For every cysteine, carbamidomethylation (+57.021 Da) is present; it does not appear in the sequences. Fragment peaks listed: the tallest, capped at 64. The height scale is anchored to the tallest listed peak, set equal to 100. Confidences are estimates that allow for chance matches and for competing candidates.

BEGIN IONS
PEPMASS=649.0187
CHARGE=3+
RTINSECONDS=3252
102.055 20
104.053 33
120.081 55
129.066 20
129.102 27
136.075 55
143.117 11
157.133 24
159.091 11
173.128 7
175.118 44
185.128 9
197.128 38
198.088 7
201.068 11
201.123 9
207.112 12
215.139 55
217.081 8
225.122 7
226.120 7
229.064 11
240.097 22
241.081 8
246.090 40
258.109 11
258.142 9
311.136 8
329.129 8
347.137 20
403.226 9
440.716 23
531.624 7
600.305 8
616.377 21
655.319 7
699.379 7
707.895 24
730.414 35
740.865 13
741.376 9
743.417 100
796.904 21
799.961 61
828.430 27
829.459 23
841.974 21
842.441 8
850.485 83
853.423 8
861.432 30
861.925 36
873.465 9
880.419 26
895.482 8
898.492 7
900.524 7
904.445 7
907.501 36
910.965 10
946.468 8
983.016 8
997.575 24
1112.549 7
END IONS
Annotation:
743.42: y13(2+)
850.49: y15(2+)
799.96: y14(2+)
215.14: internal TL
120.08: imm F
175.12: y1
246.09: b2
197.13: internal TL-H2O
907.50: y16(2+)
730.41: y6
104.05: imm M
157.13: internal LA-CO
707.90: y12(2+)
997.58: y9
616.38: y5
841.97: y15-NH3(2+)
347.14: b3
229.06: b2-NH3
201.12: internal SL
185.13: internal LA
329.13: b3-H2O
173.13: internal SL-CO
699.38: y12-NH3(2+)
898.49: y16-H2O(2+)
900.52: y8
First choice: MNTLANRFPAVNSLIQR, probability 99%
Modifications: none
Calculated mass: 1944.0363 Da
Matched intensity: 58%
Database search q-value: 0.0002
Source protein: Golgi SNAP receptor complex member 1 (GOSR1, O95249)
Measured neutral mass: 1944.034 Da
Residues the ladder does not order: N6-F8, A10-V11, S13-Q16

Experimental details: The sample was taken from Homo sapiens. Sample details: run type: fraction series; material: kidney cortex biopsy, pooled; fraction: gel slice 19. Cleaved with trypsin. Spectra were acquired on Q Exactive HF.